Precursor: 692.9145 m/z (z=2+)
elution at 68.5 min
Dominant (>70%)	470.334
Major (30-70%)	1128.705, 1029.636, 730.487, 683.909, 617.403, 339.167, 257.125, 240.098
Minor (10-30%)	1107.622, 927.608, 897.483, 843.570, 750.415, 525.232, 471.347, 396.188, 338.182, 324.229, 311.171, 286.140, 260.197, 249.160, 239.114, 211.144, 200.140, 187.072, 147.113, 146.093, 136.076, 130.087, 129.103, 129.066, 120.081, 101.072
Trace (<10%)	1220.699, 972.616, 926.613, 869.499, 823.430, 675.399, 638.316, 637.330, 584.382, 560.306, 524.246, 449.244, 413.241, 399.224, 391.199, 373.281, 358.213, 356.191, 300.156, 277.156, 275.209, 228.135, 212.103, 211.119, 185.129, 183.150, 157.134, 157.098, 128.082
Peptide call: QQVGEILFPLIK [99%]
Theoretical neutral mass: 1383.8126 Da
Precursor error: +1.3 ppm
Cleavages seen: 10 of 11
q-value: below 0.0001
Protein: 5-carboxymethyl-2-hydroxymuconate Delta-isomerase (GPY51_03470, A0A6L9JGJ0)
Protein's organism: Photorhabdus laumondii
Interpreted peaks: y4+ = 470.334, parent-H2O++ = 683.909, b2-NH3+ = 240.098, y9+ = 1029.636, b2+ = 257.125, y5+ = 617.403, y6+ = 730.487, b3-NH3+ = 339.167, y10+ = 1128.705, y7+ = 843.570, b2-H2O+ = 239.114, y1+ = 147.113, internal VGE = 286.140, y2+ = 260.197, b8-H2O+ = 897.483, b5-NH3+ = 525.232, b4-NH3+ = 396.188, internal PL = 211.144, b7-H2O+ = 750.415, a1+ = 101.072, imm. F = 120.081, y1-H2O+ = 129.103, internal QV-CO = 200.140, b3-H2O+ = 338.182, b10-H2O+ = 1107.622, y1-NH3+ = 130.087, internal GE = 187.072, internal PLI = 324.229, b3+ = 356.191, internal GEI = 300.156, b6-NH3+ = 638.316, b5-H2O+ = 524.246, y8+ = 972.616, b6-H2O+ = 637.330, internal QV = 228.135, internal LFP = 358.213, internal PL-CO = 183.150, internal GEIL = 413.241, y3+ = 373.281, internal VGEI = 399.224, internal VG = 157.098, b11-H2O+ = 1220.699

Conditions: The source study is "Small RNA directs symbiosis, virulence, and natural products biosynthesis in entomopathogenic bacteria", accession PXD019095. Material from Photorhabdus laumondii was analysed. Enzymatic digestion was performed using trypsin. MS used: Q Exactive.